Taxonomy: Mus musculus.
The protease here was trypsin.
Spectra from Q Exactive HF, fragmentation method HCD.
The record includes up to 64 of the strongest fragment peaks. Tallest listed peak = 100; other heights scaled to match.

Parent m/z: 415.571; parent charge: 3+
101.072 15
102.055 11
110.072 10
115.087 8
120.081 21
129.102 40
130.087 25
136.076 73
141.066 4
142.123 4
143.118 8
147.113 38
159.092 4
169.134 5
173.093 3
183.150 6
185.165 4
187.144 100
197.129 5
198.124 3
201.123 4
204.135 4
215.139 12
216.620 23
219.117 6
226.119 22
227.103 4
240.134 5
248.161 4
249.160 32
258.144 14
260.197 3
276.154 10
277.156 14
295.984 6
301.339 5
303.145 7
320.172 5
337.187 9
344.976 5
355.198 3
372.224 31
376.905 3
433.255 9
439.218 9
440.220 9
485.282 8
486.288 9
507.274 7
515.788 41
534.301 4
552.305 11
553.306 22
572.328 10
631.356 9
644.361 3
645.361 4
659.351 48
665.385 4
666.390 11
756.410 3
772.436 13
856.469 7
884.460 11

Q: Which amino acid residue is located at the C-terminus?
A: Lysine [K].

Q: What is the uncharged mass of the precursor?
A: (m/z − 1.00728) × 3 = 1243.691 Da.

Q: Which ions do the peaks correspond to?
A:
y1 147.113
y3 372.224
y8++ 515.788
y9++ 572.328
b2 215.139
b4 534.301
y1-H2O 129.102
y1-NH3 130.087
y2-NH3 258.144
y3-NH3 355.198
y8-NH3++ 507.274
b2-H2O 197.129
a2 187.144
int. PQ-CO 198.124
int. PQ 226.119
int. PE 227.103
int. LY-CO 249.160
int. LY 277.156
int. YR 320.172
int. LYR 433.255
immonium Q 101.072
immonium E 102.055
immonium Y 136.076

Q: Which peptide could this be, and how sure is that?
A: TLYRLPEPQK (0.99)